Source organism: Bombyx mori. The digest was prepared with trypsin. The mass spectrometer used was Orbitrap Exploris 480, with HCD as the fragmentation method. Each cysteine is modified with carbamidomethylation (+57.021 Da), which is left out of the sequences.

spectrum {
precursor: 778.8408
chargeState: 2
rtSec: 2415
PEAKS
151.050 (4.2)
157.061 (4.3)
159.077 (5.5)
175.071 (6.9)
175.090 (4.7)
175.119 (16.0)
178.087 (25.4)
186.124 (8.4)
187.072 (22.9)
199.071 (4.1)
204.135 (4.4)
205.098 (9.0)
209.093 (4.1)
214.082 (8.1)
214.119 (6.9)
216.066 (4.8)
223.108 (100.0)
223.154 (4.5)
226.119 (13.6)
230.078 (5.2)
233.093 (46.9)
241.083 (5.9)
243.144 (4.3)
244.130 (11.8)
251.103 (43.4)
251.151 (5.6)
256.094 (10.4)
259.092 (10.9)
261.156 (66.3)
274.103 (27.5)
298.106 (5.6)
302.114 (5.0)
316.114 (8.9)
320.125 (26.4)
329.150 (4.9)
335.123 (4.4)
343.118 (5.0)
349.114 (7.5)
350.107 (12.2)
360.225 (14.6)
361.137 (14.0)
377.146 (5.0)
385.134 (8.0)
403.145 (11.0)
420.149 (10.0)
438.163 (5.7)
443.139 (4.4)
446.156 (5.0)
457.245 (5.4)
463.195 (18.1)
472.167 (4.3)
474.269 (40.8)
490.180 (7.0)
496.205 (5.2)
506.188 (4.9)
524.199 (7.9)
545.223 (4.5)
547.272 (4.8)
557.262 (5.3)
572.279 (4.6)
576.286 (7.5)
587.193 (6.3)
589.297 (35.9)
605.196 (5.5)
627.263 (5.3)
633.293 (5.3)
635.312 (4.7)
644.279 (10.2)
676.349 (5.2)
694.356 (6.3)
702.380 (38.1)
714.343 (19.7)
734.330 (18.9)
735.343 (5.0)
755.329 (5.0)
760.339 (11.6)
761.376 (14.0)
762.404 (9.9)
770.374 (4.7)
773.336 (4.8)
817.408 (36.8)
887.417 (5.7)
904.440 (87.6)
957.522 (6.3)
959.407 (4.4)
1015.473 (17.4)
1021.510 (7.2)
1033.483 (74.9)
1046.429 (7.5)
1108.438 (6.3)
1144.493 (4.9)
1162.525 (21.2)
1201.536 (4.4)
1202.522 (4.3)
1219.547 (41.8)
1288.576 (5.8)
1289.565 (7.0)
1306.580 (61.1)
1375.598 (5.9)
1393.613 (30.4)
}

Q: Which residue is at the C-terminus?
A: Lysine (K)

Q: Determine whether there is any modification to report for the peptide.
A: None.

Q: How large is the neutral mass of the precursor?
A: Evaluating 2 × (m/z − 1.00728) gives 1555.667 Da.

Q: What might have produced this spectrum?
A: YSSGEESDLDNVNK
Probability: 0.99

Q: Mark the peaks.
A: 157.06 -> int(SS-H2O), 159.08 -> int(GE-CO), 175.07 -> int(SS), 186.12 -> int(NV-CO), 187.07 -> int(GE), 214.12 -> int(NV), 223.11 -> a2, 230.08 -> int(DN), 233.09 -> b2-H2O, 241.08 -> int(EE-H2O), 243.14 -> y2-H2O, 244.13 -> y2-NH3, 251.10 -> b2, 256.09 -> int(SGE-H2O), 259.09 -> int(EE), 261.16 -> y2, 274.10 -> int(SGE), 298.11 -> int(GEE-H2O), 316.11 -> int(GEE), 320.13 -> b3-H2O, 360.23 -> y3, 361.14 -> int(SSGE), 377.15 -> b4-H2O, 403.15 -> int(SGEE), 457.25 -> y4-NH3, 474.27 -> y4, 496.21 -> a5, 506.19 -> b5-H2O, 524.20 -> b5, 589.30 -> y5, 702.38 -> y6, 817.41 -> y7, 887.42 -> y8-NH3, 904.44 -> y8, 1015.47 -> y9-H2O, 1033.48 -> y9, 1162.53 -> y10, 1201.54 -> y11-H2O, 1202.52 -> y11-NH3, 1219.55 -> y11, 1288.58 -> y12-H2O, 1289.57 -> y12-NH3, 1306.58 -> y12, 1375.60 -> y13-H2O, 1393.61 -> y13